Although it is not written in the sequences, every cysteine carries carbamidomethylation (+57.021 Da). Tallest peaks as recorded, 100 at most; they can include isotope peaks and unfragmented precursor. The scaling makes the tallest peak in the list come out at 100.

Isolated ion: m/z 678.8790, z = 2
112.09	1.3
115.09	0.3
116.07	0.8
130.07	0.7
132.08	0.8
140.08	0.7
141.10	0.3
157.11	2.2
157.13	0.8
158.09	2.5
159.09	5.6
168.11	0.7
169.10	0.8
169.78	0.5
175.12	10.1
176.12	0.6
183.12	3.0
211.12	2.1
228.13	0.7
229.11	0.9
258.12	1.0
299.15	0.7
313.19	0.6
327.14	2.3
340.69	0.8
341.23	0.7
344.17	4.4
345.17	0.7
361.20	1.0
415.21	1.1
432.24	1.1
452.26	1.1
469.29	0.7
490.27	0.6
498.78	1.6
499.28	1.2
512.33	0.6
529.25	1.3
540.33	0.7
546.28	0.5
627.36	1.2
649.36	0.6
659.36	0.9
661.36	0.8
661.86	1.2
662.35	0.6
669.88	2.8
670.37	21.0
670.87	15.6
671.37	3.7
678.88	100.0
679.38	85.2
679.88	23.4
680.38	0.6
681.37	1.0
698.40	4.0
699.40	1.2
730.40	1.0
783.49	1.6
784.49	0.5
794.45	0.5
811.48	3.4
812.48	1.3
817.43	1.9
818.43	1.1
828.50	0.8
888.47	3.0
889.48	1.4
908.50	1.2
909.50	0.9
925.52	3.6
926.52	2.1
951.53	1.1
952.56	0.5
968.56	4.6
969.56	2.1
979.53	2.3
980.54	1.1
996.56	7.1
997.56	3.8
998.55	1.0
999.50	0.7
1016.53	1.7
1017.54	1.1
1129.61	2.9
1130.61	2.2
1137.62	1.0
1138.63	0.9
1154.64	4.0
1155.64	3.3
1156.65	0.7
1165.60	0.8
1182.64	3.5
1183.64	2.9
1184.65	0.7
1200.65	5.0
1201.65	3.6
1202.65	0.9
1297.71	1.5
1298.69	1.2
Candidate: RALQASALNAWR
ID confidence: almost certain, 99%
PTMs: none; Molecular formula: C59H97N21O16; Mass error: +0.9 ppm; Order not fixed by the main ion series: none
Annotation: 112.09: immonium R-NH3, 157.11: y1-H2O, 158.09: y1-NH3, 159.09: immonium W, 175.12: y1, 176.12: y1 isotope, 211.12: b2-NH3, 228.13: internal LN, 258.12: internal AW, 313.19: internal ALQ, 340.69: b7-H2O++, 341.23: b3, 344.17: y2-NH3, 345.17: y2-NH3 isotope, 361.20: y2, 415.21: y3-NH3, 432.24: y3, 452.26: b4-NH3, 469.29: b4, 490.27: b10-NH3++, 498.78: b10++, 499.28: b10++ isotope, 512.33: a5, 529.25: y4-NH3, 540.33: b5, 546.28: y4, 627.36: b6, 659.36: y5, 669.88: precursor-H2O++, 670.37: precursor-NH3++, 670.87: precursor-NH3++ isotope, 671.37: precursor-NH3++ 2nd isotope, 678.88: precursor++, 679.38: precursor++ isotope, 679.88: precursor++ 2nd isotope, 681.37: b7-NH3, 698.40: b7, 699.40: b7 isotope, 730.40: y6, 783.49: a8, 784.49: a8 isotope, 794.45: b8-NH3, 811.48: b8, 812.48: b8 isotope, 817.43: y7, 818.43: y7 isotope, 888.47: y8, 889.48: y8 isotope, 908.50: b9-NH3, 909.50: b9-NH3 isotope, 925.52: b9, 926.52: b9 isotope, 968.56: a10, 969.56: a10 isotope, 979.53: b10-NH3, 980.54: b10-NH3 isotope, 996.56: b10, 997.56: b10 isotope, 999.50: y9-NH3, 1016.53: y9, 1017.54: y9 isotope, 1129.61: y10, 1130.61: y10 isotope, 1154.64: a11, 1155.64: a11 isotope, 1156.65: a11 2nd isotope, 1165.60: b11-NH3, 1182.64: b11, 1183.64: b11 isotope, 1184.65: b11 2nd isotope, 1200.65: y11, 1201.65: y11 isotope, 1202.65: y11 2nd isotope

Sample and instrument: The origin of the sample is Homo sapiens. These are HCD spectra.